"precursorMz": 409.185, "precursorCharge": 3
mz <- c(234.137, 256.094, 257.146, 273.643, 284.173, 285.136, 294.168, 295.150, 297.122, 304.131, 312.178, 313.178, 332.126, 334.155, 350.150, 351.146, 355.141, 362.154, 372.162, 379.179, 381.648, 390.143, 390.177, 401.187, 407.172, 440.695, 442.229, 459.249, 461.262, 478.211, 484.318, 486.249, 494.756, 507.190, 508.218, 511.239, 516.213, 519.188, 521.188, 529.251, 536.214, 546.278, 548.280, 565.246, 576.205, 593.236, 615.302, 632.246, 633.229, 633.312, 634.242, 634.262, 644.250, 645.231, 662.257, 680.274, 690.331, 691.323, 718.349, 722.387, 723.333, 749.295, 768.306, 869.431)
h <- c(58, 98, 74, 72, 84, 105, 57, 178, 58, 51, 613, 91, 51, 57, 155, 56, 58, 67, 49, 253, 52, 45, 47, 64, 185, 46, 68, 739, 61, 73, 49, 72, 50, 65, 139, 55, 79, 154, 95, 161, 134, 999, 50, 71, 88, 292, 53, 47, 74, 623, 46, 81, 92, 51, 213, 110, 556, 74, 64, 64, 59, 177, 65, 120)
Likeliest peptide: GFGYE(-h2o)GSSFHR
Estimated probability: 90%
Alternative assignments: none
Modifications: dehydration on E5
Molecular formula: C56H72N16O16
Monoisotopic mass: 1224.5312 Da
Bond coverage: 7 of 10
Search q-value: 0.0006
Residues whose order the peaks leave open: F2-Y4, H10-R11
Matched peaks: 312.18 (y2), 459.25 (y3), 546.28 (y4), 273.64 (y4^2), 633.31 (y5), 690.33 (y6), 401.19 (y7^2), 390.18 (y10^3), 536.21 (b5), 593.24 (b6), 680.27 (b7), 294.17 (y2-H2O), 295.15 (y2-NH3), 529.25 (y4-NH3), 615.30 (y5-H2O), 407.17 (b4-H2O), 662.26 (b7-H2O), 749.30 (b8-H2O), 508.22 (a5), 256.09 (int E(-h2o)GS), 285.14 (int FH), 332.13 (int GYE(-h2o))

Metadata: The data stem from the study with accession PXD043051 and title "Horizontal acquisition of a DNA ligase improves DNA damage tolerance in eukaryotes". organism=Adineta vaga. Sample details: material: whole animal soluble protein extract. Digestion was done with trypsin. Which instrument? timsTOF Pro.